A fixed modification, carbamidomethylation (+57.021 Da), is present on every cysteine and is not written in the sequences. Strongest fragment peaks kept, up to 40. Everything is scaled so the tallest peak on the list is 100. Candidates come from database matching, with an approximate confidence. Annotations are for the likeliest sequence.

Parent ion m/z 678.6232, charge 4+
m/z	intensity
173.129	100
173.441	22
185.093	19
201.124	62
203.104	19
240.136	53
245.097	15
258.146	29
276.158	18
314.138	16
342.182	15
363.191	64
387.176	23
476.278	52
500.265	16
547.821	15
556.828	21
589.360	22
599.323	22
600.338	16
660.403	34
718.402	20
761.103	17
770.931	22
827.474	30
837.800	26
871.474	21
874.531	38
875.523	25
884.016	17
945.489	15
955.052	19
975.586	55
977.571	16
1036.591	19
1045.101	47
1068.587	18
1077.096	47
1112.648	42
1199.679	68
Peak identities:
276.16: y2
363.19: y3
476.28: y4
589.36: y5
660.40: y6
874.53: y8
975.59: y9
1112.65: y10
556.83: y10 2+
1199.68: y11
600.34: y11 2+
770.93: y14 2+
827.47: y15 2+
884.02: y16 2+
955.05: y18 2+
1077.10: y20 2+
718.40: y20 3+
761.10: y21 3+
837.80: y23 3+
871.47: y24 3+
201.12: b2
945.49: b9
258.15: y2-H2O
547.82: y10-H2O 2+
1045.10: y20-CH4SO 2+
1068.59: y20-NH3 2+
173.13: a2
185.09: int. TT-H2O
203.10: int. TT
245.10: int. PM(ox)
342.18: int. LNN
387.18: int. PM(ox)AA
Peptide call: VTTEKPM(ox)AAILNNLSHTTIAILSEK
Estimated confidence: 99%
Modified residues: oxidation on M7 | Calculated mass: 2710.4575 Da | Bonds covered: 17 of 24 | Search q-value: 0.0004 | Source protein: ABC transporter, substrate-binding protein, family 5 (oppA3, D5RBV3) | Observed mass: 2710.464 Da

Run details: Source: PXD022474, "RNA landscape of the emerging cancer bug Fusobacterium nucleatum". The sample originates from Fusobacterium nucleatum subsp. nucleatum ATCC 23726. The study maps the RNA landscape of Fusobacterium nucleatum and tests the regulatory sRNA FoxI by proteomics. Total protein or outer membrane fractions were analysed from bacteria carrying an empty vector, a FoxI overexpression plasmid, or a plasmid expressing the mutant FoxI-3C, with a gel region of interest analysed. Sample conditions: strain: ATCC 23726. The protease used was trypsin. Instrument used: Orbitrap Fusion. Fragmentation used: HCD.